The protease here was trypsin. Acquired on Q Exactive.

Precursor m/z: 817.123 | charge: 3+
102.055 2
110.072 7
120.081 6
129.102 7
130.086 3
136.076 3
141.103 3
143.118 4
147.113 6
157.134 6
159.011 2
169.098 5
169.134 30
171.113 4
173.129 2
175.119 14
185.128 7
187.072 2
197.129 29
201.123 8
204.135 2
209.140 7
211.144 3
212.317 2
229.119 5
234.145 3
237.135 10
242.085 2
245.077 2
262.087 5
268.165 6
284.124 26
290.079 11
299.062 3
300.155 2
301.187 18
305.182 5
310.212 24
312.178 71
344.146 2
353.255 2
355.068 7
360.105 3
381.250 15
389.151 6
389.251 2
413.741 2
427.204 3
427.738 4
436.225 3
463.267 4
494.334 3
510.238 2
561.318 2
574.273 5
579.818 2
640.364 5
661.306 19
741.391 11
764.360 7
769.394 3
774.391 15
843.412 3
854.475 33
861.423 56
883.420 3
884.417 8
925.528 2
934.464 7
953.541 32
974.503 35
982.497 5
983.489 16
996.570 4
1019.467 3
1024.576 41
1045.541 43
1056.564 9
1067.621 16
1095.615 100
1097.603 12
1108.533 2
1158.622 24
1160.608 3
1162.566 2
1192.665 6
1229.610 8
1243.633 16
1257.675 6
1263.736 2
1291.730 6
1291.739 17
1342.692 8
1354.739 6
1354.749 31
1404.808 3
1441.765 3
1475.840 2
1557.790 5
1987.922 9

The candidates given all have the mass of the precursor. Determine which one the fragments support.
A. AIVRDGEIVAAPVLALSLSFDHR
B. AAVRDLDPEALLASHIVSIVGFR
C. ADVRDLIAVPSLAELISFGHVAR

Answer A: AIVRDGEIVAAPVLALSLSFDHR. Matched ions (b and y): 23 for A, 2 for B and 5 for C.

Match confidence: 99%
Peak identities: 1095.62 -> b11 | 312.18 -> y2 | 861.42 -> y7 | 1045.54 -> y9 | 1024.58 -> b10 | 974.50 -> y8 | 854.48 -> b8 | 953.54 -> b9 | 1354.75 -> y12 | 169.13 -> int(PV-CO) | 197.13 -> int(PV) | 1158.62 -> y10 | 310.21 -> int(PVL) | 661.31 -> y5 | 1291.74 -> b13 | 1067.62 -> a11 | 381.25 -> int(APVL) | 774.39 -> y6 | 175.12 -> y1 | 741.39 -> b7 | 201.12 -> int(LS) | 185.13 -> b2 | 110.07 -> H immonium | 120.08 -> F immonium | 1192.67 -> b12 | 157.13 -> a2 | 268.17 -> int(APV) | 574.27 -> y4 | 169.10 -> int(AP) | 171.11 -> int(VA) | 143.12 -> int(VA-CO) | 427.74 -> b8++ | 494.33 -> int(PVLAL) | 843.41 -> y7-H2O | 1404.81 -> b14 | 427.20 -> y3 | 141.10 -> int(AP-CO) | 1263.74 -> a13 | 173.13 -> int(LS-CO) | 1475.84 -> b15 | 187.07 -> int(GE) | 102.06 -> E immonium | 579.82 -> y10++ | 300.16 -> int(GEI)